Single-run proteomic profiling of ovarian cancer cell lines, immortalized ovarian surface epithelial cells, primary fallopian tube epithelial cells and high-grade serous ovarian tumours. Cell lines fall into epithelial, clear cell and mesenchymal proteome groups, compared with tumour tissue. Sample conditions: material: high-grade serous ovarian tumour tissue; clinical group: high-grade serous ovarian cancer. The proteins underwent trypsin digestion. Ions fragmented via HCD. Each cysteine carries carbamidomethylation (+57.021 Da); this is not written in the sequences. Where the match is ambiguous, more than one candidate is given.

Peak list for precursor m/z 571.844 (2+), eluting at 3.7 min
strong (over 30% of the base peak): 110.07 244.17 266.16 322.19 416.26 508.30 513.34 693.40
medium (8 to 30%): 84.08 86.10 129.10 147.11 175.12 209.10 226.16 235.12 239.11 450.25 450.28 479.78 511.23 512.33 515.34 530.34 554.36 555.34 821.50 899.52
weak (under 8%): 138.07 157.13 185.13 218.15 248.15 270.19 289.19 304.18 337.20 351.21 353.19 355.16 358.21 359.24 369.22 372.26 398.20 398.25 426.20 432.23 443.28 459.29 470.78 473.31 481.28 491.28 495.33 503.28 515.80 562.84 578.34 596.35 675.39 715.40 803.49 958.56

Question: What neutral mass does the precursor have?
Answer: 1141.673 Da. Working: subtract the proton mass 1.00728 from the m/z, then multiply by 2.

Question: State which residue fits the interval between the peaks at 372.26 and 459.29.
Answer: A gap of 87.03 fits serine (S), residue mass 87.03.

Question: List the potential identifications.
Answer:
* IAHKPHSKPK [99%]

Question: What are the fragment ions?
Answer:
ion	m/z
immonium K-NH3	84.08
immonium L/I	86.10
immonium H	110.07
y1-H2O	129.10
y1	147.11
a2	157.13
b2	185.13
y2-H2O	226.16
y2	244.17
b3-H2O	304.18
b3	322.19
int. AHK	337.20
int. HSK	353.19
y3	372.26
int. KPHS	450.25
b4	450.28
y4	459.29
y8-H2O^2+	470.78
y8^2+	479.78
precursor-H2O^2+	562.84
y5-H2O	578.34
y5	596.35
y6-H2O	675.39
y6	693.40
y7-H2O	803.49
y7	821.50
b8	899.52
y8	958.56

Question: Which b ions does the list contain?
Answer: b2, b3, b4 and b8.

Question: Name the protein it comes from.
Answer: Unconventional prefoldin RPB5 interactor 1 (URI1, O94763), residues 177 to 186.

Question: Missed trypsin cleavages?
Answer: No missed cleavages.

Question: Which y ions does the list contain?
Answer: y1, y2, y3, y4, y5, y6, y7 and y8.